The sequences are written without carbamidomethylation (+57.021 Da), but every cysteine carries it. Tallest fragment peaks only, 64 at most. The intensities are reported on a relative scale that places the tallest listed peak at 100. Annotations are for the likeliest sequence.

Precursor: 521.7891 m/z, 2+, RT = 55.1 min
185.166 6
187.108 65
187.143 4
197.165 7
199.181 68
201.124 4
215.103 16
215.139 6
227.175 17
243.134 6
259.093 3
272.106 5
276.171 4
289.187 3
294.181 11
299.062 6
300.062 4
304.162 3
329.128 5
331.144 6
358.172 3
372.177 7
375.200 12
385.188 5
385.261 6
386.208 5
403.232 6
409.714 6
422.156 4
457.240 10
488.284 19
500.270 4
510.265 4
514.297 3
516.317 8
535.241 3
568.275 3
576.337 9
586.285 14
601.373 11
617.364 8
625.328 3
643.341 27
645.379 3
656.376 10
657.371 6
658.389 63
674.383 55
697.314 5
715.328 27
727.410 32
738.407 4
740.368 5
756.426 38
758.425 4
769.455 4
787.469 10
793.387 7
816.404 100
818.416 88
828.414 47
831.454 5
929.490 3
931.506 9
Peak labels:
- 199.181: a(2)
- 227.175: b(2)
- 276.171: y(2)-18
- 294.181: y(2)
- 375.200: b(6)(2+)
- 510.265: y(4)-18
- 656.376: y(5)
- 816.404: y(6)
- 929.490: y(7)
Putative peptide: LLCKFSFK
P(correct): 0.90
Monoisotopic mass: 1041.5681 Da
Precursor mass error: -4.3 ppm
Matched intensity: 24%
Bond coverage: 4 of 7
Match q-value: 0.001
Protein match: Putative EGF-like and EMI domain-containing protein 1 (EGFEM1P, Q0D2K5)
Location: 185-192
Measured neutral mass: 1041.564 Da

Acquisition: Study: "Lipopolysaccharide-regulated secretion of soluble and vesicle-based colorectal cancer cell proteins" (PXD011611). The sample was sourced from Homo sapiens. Conditions of this sample: health: colorectal cancer. Digestion was done with trypsin. Instrument used: Q Exactive. Fragmentation used: HCD.